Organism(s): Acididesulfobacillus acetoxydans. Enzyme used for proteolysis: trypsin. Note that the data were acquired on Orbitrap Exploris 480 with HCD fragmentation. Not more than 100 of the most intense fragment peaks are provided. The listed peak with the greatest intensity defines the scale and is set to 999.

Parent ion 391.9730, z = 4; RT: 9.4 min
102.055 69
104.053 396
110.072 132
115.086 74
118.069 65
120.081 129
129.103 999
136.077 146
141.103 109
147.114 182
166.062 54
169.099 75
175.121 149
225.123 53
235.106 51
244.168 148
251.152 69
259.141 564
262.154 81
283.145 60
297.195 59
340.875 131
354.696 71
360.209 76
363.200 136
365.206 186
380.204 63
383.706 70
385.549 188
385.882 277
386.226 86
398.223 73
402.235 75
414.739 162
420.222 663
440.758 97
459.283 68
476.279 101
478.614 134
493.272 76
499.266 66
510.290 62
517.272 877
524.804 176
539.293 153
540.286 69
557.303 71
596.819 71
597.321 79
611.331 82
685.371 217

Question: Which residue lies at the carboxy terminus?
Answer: Arginine, written R.

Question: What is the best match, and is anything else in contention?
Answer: MKLHELKPAPGSTR
Probability: 99%
Competing matches: nothing close

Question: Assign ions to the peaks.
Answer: y1 = 175.121; y3 = 363.200; y4 = 420.222; y5 = 517.272; y5(2+) = 259.141; y7 = 685.371; y11(2+) = 596.819; y11(3+) = 398.223; y13(3+) = 478.614; b4 = 510.290; b7(2+) = 440.758; b9(2+) = 524.804; y5-H2O = 499.266; internal PA-CO = 141.103; internal PA = 169.099; internal LH = 251.152; internal KPA = 297.195; imm. E = 102.055; imm. M = 104.053; imm. H = 110.072; y11(2+) 13C = 597.321